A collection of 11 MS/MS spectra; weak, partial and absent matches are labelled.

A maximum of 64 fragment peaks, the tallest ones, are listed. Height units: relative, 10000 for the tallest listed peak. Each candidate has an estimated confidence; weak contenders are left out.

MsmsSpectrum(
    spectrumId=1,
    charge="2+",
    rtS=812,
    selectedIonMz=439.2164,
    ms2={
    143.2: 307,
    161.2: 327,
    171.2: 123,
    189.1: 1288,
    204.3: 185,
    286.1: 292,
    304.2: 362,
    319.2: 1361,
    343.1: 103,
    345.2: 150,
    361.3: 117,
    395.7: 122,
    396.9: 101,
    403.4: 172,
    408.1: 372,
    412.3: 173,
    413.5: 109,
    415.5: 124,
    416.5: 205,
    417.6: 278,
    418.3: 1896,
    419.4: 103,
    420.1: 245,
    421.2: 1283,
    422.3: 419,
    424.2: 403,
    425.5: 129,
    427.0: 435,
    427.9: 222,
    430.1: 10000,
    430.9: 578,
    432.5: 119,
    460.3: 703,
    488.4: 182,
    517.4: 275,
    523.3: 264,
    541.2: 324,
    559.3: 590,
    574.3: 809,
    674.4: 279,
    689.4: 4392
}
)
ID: STDGVVN[Deamidated]GK
Conf.: 99%
Formula: C35H60N10O16
Theoretical neutral mass: 876.4189 Da
Backbone bonds with an ion: 6 of 8
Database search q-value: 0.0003
Precursor neutral mass: 876.418 Da
Fragment annotation: y3 at 319.2, y4 at 418.3, y5 at 517.4, y6 at 574.3, y7 at 689.4, b2 at 189.1, b3 at 304.2, b5 at 460.3, b6 at 559.3, b7 at 674.4, b3-H2O at 286.1, a2 at 161.2, p-H2O^2 at 430.1, y4 13C at 419.4

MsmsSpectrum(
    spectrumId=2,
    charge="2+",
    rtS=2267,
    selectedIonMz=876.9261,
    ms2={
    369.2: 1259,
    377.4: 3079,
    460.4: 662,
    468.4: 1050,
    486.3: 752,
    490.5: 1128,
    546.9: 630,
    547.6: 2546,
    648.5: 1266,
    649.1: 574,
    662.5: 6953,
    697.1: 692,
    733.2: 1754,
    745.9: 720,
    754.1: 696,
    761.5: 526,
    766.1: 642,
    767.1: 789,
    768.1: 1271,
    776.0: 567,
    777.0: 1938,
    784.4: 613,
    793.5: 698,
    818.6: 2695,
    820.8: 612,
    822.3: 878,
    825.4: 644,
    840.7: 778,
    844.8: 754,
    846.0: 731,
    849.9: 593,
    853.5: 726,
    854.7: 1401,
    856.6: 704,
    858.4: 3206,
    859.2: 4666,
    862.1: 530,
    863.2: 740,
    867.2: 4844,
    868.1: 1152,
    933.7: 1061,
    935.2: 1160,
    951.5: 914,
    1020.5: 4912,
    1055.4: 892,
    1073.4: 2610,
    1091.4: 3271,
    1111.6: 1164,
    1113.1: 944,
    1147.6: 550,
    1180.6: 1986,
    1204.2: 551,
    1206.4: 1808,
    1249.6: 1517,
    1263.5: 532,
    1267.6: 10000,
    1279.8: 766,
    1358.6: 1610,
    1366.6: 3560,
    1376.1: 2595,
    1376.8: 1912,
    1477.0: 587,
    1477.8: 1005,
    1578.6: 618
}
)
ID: SLSVVSC[Carbamidomethyl]SDGVN[Deamidated]GLTTR
Conf.: 99%
Formula: C70H121N21O29S
Theoretical neutral mass: 1751.8360 Da
Backbone bonds with an ion: 13 of 16
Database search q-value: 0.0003
Precursor neutral mass: 1751.838 Da
Fragment annotation: y3 at 377.4, y4 at 490.5, y5 at 547.6, y6 at 662.5, y7 at 761.5, y8 at 818.6, y9 at 933.7, y10 at 1020.5, y11 at 1180.6, y12 at 1267.6, y13 at 1366.6, y15^2 at 777.0, b5 at 486.3, b7 at 733.2, b11 at 1091.4, b12 at 1206.4, b13 at 1263.5, b14 at 1376.8, b15 at 1477.8, y12-H2O at 1249.6, y15-H2O^2 at 768.1, b4-H2O at 369.2, b5-H2O at 468.4, b11-H2O at 1073.4, b14-H2O at 1358.6

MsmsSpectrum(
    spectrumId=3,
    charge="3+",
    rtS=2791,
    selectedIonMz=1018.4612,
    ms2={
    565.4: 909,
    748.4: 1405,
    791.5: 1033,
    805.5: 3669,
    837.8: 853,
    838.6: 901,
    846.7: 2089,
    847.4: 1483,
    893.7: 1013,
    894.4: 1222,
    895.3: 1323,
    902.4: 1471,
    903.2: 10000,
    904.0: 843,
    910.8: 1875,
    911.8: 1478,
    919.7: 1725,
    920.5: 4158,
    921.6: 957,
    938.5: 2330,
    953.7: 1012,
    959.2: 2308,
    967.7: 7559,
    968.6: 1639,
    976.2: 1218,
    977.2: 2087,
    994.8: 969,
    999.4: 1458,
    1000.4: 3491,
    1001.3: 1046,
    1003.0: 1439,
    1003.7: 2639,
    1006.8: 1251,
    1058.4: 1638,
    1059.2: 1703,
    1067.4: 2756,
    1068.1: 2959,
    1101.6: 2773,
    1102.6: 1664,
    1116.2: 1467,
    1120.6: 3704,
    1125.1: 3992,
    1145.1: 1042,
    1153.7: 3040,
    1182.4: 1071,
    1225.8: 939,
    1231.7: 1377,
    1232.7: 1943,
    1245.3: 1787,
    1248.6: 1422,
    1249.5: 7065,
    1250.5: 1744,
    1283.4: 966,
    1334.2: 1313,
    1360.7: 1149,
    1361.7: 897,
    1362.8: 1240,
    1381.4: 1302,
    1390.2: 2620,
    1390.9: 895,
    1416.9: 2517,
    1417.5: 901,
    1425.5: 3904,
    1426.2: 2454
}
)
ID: AHLNEPEFYMQC[Carbamidomethyl]GNIEVTN[Deamidated]GGSDTLAGK
Conf.: 90%
Not ruled out: AHLNEPEFYMQC[Carbamidomethyl]GN[Deamidated]IEVTNGGSDTLAGK (confidence 5%)
Same sequence; the site is what is uncertain.
Formula: C129H197N35O47S2
Theoretical neutral mass: 3052.3543 Da
Backbone bonds with an ion: 14 of 27
Organism: Verticillium longisporum
Precursor neutral mass: 3052.362 Da
Fragment annotation for the leading candidate: y8 at 748.4, y9 at 805.5, y10 at 920.5, y12 at 1120.6, y13 at 1249.5, y14 at 1362.8, y17^2 at 847.4, y19^2 at 977.2, y23^2 at 1245.3, b5 at 565.4, b7 at 791.5, b8 at 938.5, b9 at 1101.6, b11 at 1360.7, b15^2 at 903.2, b16^2 at 967.7, b19^2 at 1125.1, b20^2 at 1153.7, b22^2 at 1225.8, b25^2 at 1390.2, b26^2 at 1425.5, b26-H2O^2 at 1416.9, y20^2 or b18-H2O^2 at 1058.4, y10 13C at 921.6, b9 13C at 1102.6, y13 13C at 1250.5, b11 13C at 1361.7

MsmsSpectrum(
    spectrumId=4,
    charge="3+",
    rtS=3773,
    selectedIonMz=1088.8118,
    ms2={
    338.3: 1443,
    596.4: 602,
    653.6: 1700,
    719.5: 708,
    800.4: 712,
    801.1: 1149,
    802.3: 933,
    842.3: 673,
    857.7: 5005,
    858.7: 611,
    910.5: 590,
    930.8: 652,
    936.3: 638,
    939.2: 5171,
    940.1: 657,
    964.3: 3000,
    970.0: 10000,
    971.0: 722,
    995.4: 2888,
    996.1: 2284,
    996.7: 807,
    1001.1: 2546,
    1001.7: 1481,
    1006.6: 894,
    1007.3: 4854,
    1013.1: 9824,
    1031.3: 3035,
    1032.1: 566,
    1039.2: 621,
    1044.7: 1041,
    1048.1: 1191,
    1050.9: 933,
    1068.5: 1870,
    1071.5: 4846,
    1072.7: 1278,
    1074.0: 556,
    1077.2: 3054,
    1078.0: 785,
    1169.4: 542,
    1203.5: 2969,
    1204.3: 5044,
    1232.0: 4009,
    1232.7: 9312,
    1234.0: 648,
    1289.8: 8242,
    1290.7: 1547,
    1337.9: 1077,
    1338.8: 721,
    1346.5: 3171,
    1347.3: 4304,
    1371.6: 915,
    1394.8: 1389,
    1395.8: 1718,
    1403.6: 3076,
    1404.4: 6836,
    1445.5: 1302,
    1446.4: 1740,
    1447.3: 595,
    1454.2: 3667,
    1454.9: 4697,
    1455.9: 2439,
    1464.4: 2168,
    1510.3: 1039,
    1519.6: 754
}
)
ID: DIETNNN[Deamidated]GPFTALYNYMNSGHVQTEDYR
Conf.: 70%
Not ruled out: DIETNNNGPFTALYN[Deamidated]YMNSGHVQTEDYR (confidence 10%); DIETNNNGPFTALYNYMN[Deamidated]SGHVQTEDYR (confidence 5%)
Same sequence; the site is what is uncertain.
Precursor neutral mass: 3263.414 Da
Fragment annotation for the leading candidate: y2 at 338.3, y7 at 910.5, y10^2 at 596.4, y11^2 at 653.6, y13^2 at 800.4, y14^2 at 857.7, y15^2 at 939.2, y16^2 at 995.4, y17^2 at 1031.3, y20^2 at 1203.5, y21^2 at 1232.0, y22^2 at 1289.8, y23^2 at 1346.5, y24^2 at 1403.6, y24^3 at 936.3, y25^2 at 1454.2, y25^3 at 970.0, y26^3 at 1013.1, y27^3 at 1050.9, b26^2 at 1464.4, y24-H2O^2 at 1394.8, b8-NH3 at 842.3, b13-NH3 at 1371.6, y23-H2O^2 or y23-NH3^2 at 1337.9

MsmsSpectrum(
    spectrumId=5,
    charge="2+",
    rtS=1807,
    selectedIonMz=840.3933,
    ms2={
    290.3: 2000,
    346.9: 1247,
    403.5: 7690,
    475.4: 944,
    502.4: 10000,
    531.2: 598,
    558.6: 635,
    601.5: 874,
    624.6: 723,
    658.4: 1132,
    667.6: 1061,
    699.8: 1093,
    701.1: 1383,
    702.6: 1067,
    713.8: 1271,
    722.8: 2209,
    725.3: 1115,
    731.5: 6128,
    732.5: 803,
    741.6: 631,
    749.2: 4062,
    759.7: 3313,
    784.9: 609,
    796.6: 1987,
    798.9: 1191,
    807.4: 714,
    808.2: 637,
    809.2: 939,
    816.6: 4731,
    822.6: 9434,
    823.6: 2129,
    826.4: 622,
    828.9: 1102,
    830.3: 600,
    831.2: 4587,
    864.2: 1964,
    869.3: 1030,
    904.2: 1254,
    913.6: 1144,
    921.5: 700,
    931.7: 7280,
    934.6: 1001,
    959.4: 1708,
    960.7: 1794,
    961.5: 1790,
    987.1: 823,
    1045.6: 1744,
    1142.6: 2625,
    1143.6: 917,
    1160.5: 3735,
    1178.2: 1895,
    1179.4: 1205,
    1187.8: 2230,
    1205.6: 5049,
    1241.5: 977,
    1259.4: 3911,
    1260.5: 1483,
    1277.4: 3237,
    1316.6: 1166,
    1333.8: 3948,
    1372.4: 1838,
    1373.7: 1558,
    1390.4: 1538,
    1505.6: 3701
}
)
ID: AFQQC[Carbamidomethyl]NN[Deamidated]GGTVVLDR
Conf.: 98%
Formula: C69H110N22O25S
Theoretical neutral mass: 1678.7733 Da
Backbone bonds with an ion: 12 of 14
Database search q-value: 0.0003
Precursor neutral mass: 1678.772 Da
Fragment annotation: y2 at 290.3, y3 at 403.5, y4 at 502.4, y5 at 601.5, y6 at 702.6, y7 at 759.7, y8 at 816.6, y9 at 931.7, y10 at 1045.6, y11 at 1205.6, y12 at 1333.8, y12^2 at 667.6, b4 at 475.4, b6 at 749.2, b7 at 864.2, b8 at 921.5, b12 at 1277.4, b14 at 1505.6, y7-H2O at 741.6, y9-H2O at 913.6, y12-NH3 at 1316.6, b11-H2O at 1160.5, b13-NH3 at 1373.7, y13^2 or b6-H2O at 731.5, p-H2O^2 at 831.2

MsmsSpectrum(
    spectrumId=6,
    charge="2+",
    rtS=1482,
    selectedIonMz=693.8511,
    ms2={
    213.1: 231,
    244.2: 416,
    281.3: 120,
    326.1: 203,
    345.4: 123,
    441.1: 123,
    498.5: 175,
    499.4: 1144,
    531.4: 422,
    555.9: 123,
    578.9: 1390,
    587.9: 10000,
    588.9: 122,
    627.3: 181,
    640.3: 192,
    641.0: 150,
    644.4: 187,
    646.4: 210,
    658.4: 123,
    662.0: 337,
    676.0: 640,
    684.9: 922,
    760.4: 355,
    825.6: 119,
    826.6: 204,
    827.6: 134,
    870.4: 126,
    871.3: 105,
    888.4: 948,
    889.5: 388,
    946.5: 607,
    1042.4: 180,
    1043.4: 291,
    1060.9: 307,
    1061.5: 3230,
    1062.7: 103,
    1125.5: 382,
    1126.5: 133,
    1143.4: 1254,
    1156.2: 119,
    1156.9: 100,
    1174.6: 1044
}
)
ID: VIIN[Deamidated]GENM[Oxidation]PGTPK
Conf.: 99%
Formula: C59H99N15O21S
Theoretical neutral mass: 1385.6861 Da
Backbone bonds with an ion: 7 of 12
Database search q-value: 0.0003
Precursor neutral mass: 1385.688 Da
Fragment annotation: y2 at 244.2, y5 at 499.4, y6 at 646.4, y7 at 760.4, y9 at 946.5, y10 at 1061.5, y10^2 at 531.4, y11 at 1174.6, y11^2 at 587.9, b2 at 213.1, b3 at 326.1, b8 at 888.4, b11 at 1143.4, y10-H2O at 1043.4, y11-H2O^2 at 578.9, b11-H2O at 1125.5, p-H2O^2 at 684.9, y10 13C at 1062.7

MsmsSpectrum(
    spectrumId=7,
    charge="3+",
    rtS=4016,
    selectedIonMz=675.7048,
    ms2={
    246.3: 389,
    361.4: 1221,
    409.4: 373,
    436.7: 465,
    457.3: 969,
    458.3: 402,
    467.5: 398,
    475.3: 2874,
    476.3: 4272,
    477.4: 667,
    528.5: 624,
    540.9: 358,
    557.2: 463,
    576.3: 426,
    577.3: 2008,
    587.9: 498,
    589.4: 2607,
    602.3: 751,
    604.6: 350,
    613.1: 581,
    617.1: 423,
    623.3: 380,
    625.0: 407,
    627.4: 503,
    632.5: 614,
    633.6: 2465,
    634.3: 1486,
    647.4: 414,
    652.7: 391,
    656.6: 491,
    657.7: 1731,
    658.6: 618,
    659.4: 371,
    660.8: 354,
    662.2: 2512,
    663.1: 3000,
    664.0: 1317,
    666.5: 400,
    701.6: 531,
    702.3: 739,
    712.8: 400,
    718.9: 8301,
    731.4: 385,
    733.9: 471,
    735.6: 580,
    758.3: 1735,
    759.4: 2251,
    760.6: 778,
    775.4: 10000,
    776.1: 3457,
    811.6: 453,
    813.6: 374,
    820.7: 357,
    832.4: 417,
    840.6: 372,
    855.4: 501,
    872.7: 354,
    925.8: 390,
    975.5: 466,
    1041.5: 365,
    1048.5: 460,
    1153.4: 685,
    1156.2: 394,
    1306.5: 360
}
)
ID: TGGTSAAAPVVAGIIGLLN[Deamidated]DAR
Conf.: 90%
Formula: C87H149N25O30
Theoretical neutral mass: 2024.0902 Da
Backbone bonds with an ion: 11 of 21
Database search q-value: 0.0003
Precursor neutral mass: 2024.093 Da
Fragment annotation: y2 at 246.3, y3 at 361.4, y4 at 476.3, y5 at 589.4, y6 at 702.3, y7 at 759.4, y13^2 at 656.6, y16^2 at 776.1, y17^2 at 811.6, b6 at 475.3, b10 at 813.6, b14^2 at 577.3, b15^2 at 633.6, b16^2 at 662.2, b17^2 at 718.9, b18^2 at 775.4, y4 13C at 477.4, y7 13C at 760.6

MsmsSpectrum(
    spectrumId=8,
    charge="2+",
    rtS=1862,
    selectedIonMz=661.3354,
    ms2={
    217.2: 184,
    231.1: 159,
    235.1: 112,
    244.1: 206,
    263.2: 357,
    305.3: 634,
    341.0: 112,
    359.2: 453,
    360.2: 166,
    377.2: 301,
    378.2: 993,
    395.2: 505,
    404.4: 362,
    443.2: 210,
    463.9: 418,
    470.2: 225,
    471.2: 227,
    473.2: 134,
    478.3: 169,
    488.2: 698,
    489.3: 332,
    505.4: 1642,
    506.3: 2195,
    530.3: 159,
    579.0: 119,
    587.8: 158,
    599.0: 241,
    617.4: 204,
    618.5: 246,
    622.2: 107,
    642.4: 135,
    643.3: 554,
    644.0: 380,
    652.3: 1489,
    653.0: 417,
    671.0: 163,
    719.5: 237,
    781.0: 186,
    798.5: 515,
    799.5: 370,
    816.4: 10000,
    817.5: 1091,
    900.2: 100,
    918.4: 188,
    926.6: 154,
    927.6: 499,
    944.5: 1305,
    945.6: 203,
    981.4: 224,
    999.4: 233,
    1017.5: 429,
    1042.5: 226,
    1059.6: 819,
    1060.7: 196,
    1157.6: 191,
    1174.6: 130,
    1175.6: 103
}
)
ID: FN[Deamidated]DQPTITVGTK
Conf.: 98%
Formula: C58H92N14O21
Theoretical neutral mass: 1320.6561 Da
Backbone bonds with an ion: 8 of 11
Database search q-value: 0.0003
Precursor neutral mass: 1320.656 Da
Fragment annotation: y3 at 305.3, y4 at 404.4, y5 at 505.4, y6 at 618.5, y7 at 719.5, y8 at 816.4, y9 at 944.5, y10 at 1059.6, b2 at 263.2, b3 at 378.2, b4 at 506.3, b9 at 1017.5, y8-H2O at 798.5, y9-NH3 at 927.6, b4-H2O at 488.2, p-H2O^2 at 652.3, y9 13C at 945.6, y10 13C at 1060.7

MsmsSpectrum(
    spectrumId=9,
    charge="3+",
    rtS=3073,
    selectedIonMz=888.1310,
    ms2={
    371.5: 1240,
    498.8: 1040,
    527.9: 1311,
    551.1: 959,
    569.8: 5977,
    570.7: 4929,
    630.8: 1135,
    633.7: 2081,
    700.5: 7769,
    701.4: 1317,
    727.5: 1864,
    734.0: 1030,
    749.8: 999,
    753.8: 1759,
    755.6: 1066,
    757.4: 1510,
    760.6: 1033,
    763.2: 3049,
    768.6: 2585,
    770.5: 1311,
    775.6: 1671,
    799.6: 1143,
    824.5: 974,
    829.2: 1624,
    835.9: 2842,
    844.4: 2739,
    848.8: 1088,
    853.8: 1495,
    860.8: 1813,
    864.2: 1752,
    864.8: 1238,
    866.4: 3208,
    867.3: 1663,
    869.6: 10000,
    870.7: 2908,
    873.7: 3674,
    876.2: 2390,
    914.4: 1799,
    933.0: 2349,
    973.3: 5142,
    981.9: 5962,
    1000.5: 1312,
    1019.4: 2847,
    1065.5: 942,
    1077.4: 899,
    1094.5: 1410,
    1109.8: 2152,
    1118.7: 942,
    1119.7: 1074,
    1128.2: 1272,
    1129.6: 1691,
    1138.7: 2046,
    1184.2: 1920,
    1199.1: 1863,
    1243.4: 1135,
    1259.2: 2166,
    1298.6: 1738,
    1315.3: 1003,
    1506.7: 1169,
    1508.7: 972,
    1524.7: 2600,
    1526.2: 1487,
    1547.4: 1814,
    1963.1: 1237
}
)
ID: TIYFTPNAGYPEVAPVE[Methyl]VPAGQSIK
Conf.: 40%
Precursor neutral mass: 2661.371 Da
Fragment annotation: y7 at 700.5, y8 at 799.6, y11 at 1138.7, y11^2 at 569.8, y20^2 at 1019.4, b13^2 at 727.5, b14 at 1524.7, b14^2 at 763.2, b16^2 at 860.8, b18 at 1963.1, b18^2 at 981.9, b21^2 at 1094.5, b14-H2O at 1506.7, b18-H2O^2 at 973.3, y7 13C at 701.4

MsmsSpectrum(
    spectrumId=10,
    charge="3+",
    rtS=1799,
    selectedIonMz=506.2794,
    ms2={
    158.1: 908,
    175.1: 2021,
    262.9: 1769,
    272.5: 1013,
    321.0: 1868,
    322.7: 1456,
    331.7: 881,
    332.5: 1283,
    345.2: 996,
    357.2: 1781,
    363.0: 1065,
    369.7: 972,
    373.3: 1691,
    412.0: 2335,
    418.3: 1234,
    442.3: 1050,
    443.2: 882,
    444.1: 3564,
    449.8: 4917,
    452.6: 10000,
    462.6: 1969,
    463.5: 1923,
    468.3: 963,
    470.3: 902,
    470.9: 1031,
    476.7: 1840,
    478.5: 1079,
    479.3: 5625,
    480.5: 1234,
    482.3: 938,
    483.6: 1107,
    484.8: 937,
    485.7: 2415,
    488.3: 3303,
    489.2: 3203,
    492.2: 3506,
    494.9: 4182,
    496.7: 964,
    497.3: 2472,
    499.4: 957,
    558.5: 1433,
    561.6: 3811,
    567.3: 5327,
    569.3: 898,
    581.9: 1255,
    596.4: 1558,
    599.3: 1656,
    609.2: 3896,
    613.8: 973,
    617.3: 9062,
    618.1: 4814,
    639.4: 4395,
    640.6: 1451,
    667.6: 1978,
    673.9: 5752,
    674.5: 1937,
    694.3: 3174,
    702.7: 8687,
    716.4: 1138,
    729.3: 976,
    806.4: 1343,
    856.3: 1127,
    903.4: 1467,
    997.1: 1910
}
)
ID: LGITNN[Deamidated]PPANHIVR
Conf.: 55%
Not ruled out: LGITN[Deamidated]NPPANHIVR (confidence 30%); LGITNNPPAN[Deamidated]HIVR (confidence 10%)
Same sequence; the site is what is uncertain.
Precursor neutral mass: 1515.816 Da
Fragment annotation for the leading candidate: y1 at 175.1, y4^2 at 262.9, y7 at 806.4, y8 at 903.4, y8^2 at 452.6, y11^2 at 617.3, y12^2 at 673.9, y12^3 at 449.8, y13^2 at 702.7, b5 at 499.4, b10^2 at 497.3, y1-NH3 at 158.1, b5-NH3 at 482.3, b6-H2O at 596.4, b10-H2O^2 at 488.3

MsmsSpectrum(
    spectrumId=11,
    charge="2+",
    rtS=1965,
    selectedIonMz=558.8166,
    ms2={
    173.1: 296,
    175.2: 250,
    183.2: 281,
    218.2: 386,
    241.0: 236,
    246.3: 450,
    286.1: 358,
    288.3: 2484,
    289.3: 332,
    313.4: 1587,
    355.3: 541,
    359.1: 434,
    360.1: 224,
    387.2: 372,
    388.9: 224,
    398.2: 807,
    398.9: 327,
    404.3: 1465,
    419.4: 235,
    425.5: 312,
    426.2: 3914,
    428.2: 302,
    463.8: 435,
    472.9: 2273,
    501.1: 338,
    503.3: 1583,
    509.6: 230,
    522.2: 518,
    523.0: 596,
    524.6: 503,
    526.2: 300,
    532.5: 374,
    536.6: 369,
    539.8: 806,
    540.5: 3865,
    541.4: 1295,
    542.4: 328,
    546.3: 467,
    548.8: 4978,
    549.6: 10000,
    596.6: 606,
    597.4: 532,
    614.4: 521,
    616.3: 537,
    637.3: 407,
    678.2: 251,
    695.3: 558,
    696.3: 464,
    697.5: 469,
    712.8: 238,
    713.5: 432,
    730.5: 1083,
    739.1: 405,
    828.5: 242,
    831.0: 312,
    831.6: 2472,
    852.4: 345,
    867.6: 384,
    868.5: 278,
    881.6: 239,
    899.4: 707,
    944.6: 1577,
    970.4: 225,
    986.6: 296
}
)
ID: TALTNLVN[Deamidated]AAK
Conf.: 99%
Formula: C48H85N13O17
Theoretical neutral mass: 1115.6186 Da
Backbone bonds with an ion: 9 of 10
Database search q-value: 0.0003
Precursor neutral mass: 1115.619 Da
Fragment annotation: y2 at 218.2, y4 at 404.3, y5 at 503.3, y6 at 616.3, y7 at 730.5, y8 at 831.6, y9 at 944.6, y9^2 at 472.9, b2 at 173.1, b6 at 614.4, b8 at 828.5, b10 at 970.4, a4 at 359.1, p-H2O^2 at 549.6

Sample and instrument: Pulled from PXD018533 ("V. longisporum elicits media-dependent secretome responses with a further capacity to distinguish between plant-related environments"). Sample origin: Verticillium longisporum. Conditions of this sample: strain: Vl43; material: culture supernatant (exoproteome); medium: simulated xylem medium; time: 4 days in test medium after 4 days pre-culture. Peptides were generated by digestion with trypsin. Setup: LTQ Orbitrap Velos, CID. The fragment scans are low resolution (about ±0.5 m/z).